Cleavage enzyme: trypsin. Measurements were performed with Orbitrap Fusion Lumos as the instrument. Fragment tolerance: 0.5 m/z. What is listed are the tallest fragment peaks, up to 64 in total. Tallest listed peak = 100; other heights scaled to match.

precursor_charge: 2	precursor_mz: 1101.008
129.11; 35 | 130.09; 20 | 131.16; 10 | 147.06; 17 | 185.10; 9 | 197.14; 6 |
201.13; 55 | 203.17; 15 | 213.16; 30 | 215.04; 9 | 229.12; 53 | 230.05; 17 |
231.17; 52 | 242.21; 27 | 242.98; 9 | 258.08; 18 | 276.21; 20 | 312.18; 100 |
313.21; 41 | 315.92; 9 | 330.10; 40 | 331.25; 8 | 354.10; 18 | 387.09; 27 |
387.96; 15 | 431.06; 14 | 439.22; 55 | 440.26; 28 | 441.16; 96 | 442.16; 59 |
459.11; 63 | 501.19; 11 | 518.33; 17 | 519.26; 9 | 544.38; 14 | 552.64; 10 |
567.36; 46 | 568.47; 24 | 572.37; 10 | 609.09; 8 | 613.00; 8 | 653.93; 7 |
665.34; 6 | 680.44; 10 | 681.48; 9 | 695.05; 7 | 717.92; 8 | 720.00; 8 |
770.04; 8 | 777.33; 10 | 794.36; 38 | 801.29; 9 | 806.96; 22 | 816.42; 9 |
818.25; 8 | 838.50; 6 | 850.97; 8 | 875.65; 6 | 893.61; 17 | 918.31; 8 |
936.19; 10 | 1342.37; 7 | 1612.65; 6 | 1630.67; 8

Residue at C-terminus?
K (lysine).

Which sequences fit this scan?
{"DLTEIQC(+57.02)DMSDVNLKYEK": "secure"}

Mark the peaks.
147.06	y1
276.21	y2
439.22	y3
567.36	y4
680.44	y5
794.36	y6
893.61	y7
229.12	b2
330.10	b3
459.11	b4
572.37	b5
129.11	y1-H2O
258.08	y2-H2O
777.33	y6-NH3
875.65	y7-H2O
1612.65	y13-NH3
312.18	b3-H2O
441.16	b4-H2O
201.13	a2
544.38	a5

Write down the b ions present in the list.
b2, b3, b4 and b5.

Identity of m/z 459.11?
The ion at m/z 459.11 is b4, corresponding to the first 4 residues (DLTE), charge 1+.